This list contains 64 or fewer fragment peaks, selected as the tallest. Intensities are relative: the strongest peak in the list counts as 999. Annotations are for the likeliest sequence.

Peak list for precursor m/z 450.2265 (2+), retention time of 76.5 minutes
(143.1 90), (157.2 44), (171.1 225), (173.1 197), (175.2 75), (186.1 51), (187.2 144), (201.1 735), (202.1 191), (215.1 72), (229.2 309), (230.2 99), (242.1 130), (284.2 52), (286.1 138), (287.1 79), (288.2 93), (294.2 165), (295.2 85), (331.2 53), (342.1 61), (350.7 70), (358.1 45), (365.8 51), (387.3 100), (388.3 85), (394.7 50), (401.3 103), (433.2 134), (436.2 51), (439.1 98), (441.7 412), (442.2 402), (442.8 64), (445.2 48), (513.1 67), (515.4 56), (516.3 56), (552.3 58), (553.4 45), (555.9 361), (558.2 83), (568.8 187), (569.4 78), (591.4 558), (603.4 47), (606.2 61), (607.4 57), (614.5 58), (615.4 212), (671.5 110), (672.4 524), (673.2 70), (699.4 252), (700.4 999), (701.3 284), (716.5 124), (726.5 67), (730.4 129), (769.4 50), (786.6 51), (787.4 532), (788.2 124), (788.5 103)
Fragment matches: 294.2 (y2), 552.3 (y4), 699.4 (y5), 201.1 (b2), 606.2 (b5), 769.4 (y6-NH3), 173.1 (a2), 441.7 (precursor-H2O++)
Leading candidate: ISFEEFK - 0.45 / LSFEEFK - 0.45

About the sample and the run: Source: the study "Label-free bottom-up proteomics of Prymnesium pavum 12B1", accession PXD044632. The sample was obtained from Prymnesium parvum. Sample conditions: strain: 12B1; material: lyophilized cell pellet; extract: tryptic peptides (urea/SDS lysate). Cleavage enzyme: trypsin. Mass spectrometer: Orbitrap Fusion. Fragmentation method: CID. Fragment m/z values are accurate only to about 0.5.